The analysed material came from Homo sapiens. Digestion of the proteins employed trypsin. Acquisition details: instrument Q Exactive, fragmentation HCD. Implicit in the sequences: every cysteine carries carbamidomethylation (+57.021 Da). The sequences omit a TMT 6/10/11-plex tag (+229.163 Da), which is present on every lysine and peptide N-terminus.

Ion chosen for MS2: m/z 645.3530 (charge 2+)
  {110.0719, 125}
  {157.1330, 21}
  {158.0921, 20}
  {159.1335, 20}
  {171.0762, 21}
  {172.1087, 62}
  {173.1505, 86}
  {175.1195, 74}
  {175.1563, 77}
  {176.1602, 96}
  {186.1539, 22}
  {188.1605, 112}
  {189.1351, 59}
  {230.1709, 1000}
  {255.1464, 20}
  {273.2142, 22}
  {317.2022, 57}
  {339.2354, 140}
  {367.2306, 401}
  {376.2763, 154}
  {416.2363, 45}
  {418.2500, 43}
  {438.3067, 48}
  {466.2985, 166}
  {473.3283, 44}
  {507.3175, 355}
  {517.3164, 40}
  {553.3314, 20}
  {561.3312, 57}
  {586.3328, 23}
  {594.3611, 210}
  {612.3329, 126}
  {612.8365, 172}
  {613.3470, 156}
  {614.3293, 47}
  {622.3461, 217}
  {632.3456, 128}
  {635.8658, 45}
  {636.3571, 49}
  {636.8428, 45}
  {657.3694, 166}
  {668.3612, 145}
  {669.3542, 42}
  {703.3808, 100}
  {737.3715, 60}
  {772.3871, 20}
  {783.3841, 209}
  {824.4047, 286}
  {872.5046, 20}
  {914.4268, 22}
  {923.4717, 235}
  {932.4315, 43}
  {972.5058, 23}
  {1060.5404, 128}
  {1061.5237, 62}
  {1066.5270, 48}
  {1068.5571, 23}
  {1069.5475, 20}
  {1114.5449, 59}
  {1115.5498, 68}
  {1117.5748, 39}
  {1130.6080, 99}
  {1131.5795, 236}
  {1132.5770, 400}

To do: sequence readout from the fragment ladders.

The precursor at m/z 645.3530, charge 2+, has a neutral mass of 1288.691 Da.

Reading from the C-terminal end, the y series starts at water plus a proton (19.018):
y1 376.2763: +357.2585 = K(+229.16)
y2 507.3175: +131.0412 = M
y3 622.3461: +115.0286 = D
y4 737.3715: +115.0254 = D
y5 824.4047: +87.0332 = S
y6 923.4717: +99.0670 = V
The last y ion falls 366.23 short of MH+, which corresponds to H with the terminal +229.16

b ladder as read from the N-terminus, with a proton (1.007) as the base:
b1 367.2306: +366.2233 = H with the terminal +229.16
b2 466.2985: +99.0679 = V
b3 553.3314: +87.0329 = S
b4 668.3612: +115.0298 = D
b5 783.3841: +115.0229 = D
b6 914.4268: +131.0427 = M
(MH+ - H2O) less the final b ion: 357.26 = K(+229.16)

Match = HVSDDMK, mass (calc.) = 1288.685 Da.

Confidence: very strong
Fragment matches:
tag ion	230.1709
b1	367.2306
y2	507.3175
y5	824.4047
y6	923.4717
y3	622.3461
b5	783.3841
b2	466.2985
y1	376.2763
b4	668.3612
a1	339.2354
imm(H)	110.0719
y4	737.3715
a2	438.3067
prec-NH3²⁺	636.8428
b6	914.4268
b3	553.3314